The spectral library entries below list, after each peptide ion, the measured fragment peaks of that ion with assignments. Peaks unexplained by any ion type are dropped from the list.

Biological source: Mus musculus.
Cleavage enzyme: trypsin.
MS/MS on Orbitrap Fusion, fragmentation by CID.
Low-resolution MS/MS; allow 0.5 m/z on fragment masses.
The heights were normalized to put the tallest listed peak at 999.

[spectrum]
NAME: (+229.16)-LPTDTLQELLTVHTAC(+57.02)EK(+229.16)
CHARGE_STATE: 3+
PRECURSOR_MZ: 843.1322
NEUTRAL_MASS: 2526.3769
Product m/z       RelativeIntensity Ion
974.6             999               y6
837.6             975               y5
736.4             945               y4
343.4             695               b1
975.5             601               y6 M+1
665.4             599               y3
376.3             599               y1
656.5             519               b4
1127.6            449               b8
1076.8            390               b17(2+)
757.5             368               b5
487.8             356               y6(2+)
1128.8            316               b8 M+1
1174.8            315               y8
870.7             309               b6
737.5             303               y4 M+1
998.7             297               b7
887.9             279               b14-H2O(2+)
1175.9            257               y8 M+1
1240.8            248               b9
1436.9            234               b11-H2O
Reliability: 99%